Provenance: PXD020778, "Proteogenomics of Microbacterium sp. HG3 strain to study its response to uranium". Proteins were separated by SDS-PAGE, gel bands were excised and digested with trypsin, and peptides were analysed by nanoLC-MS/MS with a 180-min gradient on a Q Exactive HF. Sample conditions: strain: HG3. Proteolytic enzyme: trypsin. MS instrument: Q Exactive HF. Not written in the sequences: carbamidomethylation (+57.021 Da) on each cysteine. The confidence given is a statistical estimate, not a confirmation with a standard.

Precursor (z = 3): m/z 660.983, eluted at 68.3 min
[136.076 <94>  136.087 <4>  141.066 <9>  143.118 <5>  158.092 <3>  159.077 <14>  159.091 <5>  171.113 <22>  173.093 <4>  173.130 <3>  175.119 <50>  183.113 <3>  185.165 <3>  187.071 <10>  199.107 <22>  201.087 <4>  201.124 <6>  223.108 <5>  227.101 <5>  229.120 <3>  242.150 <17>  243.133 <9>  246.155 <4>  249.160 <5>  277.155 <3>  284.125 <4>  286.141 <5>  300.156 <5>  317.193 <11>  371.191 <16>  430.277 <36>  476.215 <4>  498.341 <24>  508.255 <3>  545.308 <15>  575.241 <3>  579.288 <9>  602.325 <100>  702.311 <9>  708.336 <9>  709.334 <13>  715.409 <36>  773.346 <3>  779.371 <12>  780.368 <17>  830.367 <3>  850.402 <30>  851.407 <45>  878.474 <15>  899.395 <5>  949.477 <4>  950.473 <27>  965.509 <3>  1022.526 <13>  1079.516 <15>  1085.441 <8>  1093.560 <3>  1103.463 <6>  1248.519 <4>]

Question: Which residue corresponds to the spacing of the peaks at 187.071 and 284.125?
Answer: A residue mass of 97.053, that of proline (P), matches the observed gap of 97.054.

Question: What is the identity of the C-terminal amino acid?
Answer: Arginine, R.

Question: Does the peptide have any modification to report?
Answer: No, there is none to report.

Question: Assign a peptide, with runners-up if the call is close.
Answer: GEPTPEGGYAGSYIGDLAAR 0.99

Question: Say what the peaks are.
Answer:
175.119  y1 +R
246.155  y2 +A
317.193  y3 +A
430.277  y4 +L
545.308  y5 +D
602.325  y6 +G
715.409  y7 +I
878.474  y8 +Y
965.509  y9 +S
1022.526  y10 +G
1093.560  y11 +A
187.071  b2 +GE
284.125  b3 +P
1103.463  b12
158.092  y1-NH3
1248.519  b13-H2O
159.077  a2
143.118  internal IG-CO
171.113  internal IG
199.107  internal PT
201.124  internal DL-CO
227.101  internal EP
229.120  internal DL
249.160  internal YI-CO
277.155  internal YI
286.141  internal IGD
300.156  internal DLA
575.241  internal PEGGYA
136.076  immonium Y
Probable second peptide in the scan: AGLEVAAEAFADR [z=2] - b3 242.150, b4 371.191, y5 579.288, y6 708.336, y7 779.371, y8 850.402, y9 949.477